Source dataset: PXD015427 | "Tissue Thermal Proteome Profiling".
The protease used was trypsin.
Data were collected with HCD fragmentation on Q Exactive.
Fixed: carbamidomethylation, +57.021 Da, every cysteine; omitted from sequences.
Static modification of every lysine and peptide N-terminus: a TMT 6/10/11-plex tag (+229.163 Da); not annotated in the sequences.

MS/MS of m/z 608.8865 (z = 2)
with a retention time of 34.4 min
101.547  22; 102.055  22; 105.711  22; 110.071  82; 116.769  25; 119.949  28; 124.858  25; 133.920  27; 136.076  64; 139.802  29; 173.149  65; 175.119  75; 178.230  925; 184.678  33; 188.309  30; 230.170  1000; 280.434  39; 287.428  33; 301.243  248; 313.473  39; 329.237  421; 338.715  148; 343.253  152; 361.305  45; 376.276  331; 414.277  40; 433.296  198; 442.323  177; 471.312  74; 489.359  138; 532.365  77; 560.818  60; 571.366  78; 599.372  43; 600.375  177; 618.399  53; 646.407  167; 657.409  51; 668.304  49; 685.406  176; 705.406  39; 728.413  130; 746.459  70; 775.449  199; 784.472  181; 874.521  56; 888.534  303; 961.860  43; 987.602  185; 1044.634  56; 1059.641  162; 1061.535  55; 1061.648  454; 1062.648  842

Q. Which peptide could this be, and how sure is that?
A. {"VIENVGK": "near certain"}

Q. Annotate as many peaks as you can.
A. 102.055 (immonium E); 230.170 (whole tag); 301.243 (a(1)); 329.237 (b(1)); 376.276 (y(1)); 433.296 (y(2)); 442.323 (b(2)); 532.365 (y(3)); 571.366 (b(3)); 600.375 (precursor-NH3++); 646.407 (y(4)); 657.409 (a(4)); 685.406 (b(4)); 775.449 (y(5)); 784.472 (b(5)); 888.534 (y(6))

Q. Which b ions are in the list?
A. b1, b2, b3, b4 and b5.

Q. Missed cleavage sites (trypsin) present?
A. No, none.

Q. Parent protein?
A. Cytochrome b5 reductase 4 (Cyb5r4, Q68EJ0), residues 232 to 238.